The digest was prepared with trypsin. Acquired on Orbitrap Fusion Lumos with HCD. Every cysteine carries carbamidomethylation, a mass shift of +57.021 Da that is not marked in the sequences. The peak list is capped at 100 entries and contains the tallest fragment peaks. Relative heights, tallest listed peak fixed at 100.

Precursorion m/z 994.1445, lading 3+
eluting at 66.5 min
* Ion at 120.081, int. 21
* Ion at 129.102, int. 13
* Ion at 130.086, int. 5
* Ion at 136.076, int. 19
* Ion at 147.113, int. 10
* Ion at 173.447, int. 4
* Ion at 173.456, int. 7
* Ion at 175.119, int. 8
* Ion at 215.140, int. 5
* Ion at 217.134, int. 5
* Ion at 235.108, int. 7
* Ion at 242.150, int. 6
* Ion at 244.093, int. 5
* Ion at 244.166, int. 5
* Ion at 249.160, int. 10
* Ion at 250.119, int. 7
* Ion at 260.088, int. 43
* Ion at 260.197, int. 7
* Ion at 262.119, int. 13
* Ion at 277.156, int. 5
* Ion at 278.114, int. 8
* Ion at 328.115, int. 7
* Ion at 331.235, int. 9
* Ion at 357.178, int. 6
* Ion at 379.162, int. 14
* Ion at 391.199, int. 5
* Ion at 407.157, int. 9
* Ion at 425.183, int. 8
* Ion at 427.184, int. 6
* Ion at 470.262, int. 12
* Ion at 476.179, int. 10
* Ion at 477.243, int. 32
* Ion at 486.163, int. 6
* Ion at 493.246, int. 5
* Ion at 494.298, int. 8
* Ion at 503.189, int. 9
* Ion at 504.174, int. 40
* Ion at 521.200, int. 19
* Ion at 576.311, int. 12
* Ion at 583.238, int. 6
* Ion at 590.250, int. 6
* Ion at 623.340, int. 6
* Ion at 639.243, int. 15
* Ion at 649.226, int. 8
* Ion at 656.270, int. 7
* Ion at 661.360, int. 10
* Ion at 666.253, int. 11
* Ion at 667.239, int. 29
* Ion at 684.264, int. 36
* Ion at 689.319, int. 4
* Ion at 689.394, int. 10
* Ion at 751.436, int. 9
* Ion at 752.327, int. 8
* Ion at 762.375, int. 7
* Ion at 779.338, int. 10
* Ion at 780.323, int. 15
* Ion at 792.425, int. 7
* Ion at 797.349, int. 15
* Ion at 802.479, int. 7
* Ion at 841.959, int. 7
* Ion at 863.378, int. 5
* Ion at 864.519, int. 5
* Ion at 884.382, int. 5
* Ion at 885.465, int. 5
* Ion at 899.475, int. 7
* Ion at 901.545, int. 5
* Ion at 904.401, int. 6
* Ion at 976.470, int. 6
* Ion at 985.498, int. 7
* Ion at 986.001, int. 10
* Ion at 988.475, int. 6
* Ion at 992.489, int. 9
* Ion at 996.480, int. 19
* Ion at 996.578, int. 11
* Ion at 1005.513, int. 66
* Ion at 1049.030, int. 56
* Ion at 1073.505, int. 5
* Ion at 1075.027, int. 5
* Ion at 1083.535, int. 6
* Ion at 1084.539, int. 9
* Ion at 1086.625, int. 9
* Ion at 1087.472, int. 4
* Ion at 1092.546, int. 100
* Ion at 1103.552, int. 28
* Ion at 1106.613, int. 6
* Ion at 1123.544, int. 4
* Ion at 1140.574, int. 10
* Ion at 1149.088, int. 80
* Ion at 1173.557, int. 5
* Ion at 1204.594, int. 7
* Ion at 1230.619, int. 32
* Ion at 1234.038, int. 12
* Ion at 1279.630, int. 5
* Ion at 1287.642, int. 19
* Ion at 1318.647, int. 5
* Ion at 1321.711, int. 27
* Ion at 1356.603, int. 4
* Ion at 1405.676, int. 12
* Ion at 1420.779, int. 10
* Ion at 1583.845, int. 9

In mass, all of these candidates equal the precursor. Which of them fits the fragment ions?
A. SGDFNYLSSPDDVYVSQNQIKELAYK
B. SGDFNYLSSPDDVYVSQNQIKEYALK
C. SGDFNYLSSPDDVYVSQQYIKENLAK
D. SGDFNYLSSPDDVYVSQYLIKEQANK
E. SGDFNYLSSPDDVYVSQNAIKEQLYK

The answer is SGDFNYLSSPDDVYVSQNQIKEYALK, option B. Matched b and y ions: 25 for A, 27 for B, 22 for C, 21 for D and 21 for E.

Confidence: 0.99
Labelled peaks: 147.113 y1 +K; 260.197 y2 +L; 331.235 y3 +A; 494.298 y4 +Y; 623.340 y5 +E; 751.436 y6 +K; 864.519 y7 +I; 1106.613 y9 +NQ; 1321.711 y11 +SQ; 661.360 y11^2+; 1420.779 y12 +V; 1583.845 y13 +Y; 792.425 y13^2+; 841.959 y14^2+ +V; 899.475 y15^2+ +D; 1005.513 y17^2+ +PD; 1049.030 y18^2+ +S; 1092.546 y19^2+ +S; 1149.088 y20^2+ +L; 1230.619 y21^2+ +Y; 1287.642 y22^2+ +N; 260.088 b3 +SGD; 407.157 b4 +F; 521.200 b5 +N; 684.264 b6 +Y; 797.349 b7 +L; 884.382 b8 +S; 129.102 y1-H2O; 130.086 y1-NH3; 1083.535 y19-H2O^2+; 1140.574 y20-NH3^2+; 503.189 b5-H2O; 504.174 b5-NH3; 666.253 b6-H2O; 667.239 b6-NH3; 779.338 b7-H2O; 780.323 b7-NH3; 379.162 a4; 656.270 a6; 988.475 p-NH3^3+; 235.108 int(YA); 242.150 int(QI); 249.160 int(YL-CO); 250.119 int(NY-CO); 262.119 int(FN); 277.156 int(YL); 278.114 int(NY); 328.115 int(PDD); 391.199 int(NYL); 425.183 int(FNY); 427.184 int(PDDV); 590.250 int(PDDVY); 689.319 int(PDDVYV); 120.081 Imm-F; 136.076 Imm-Y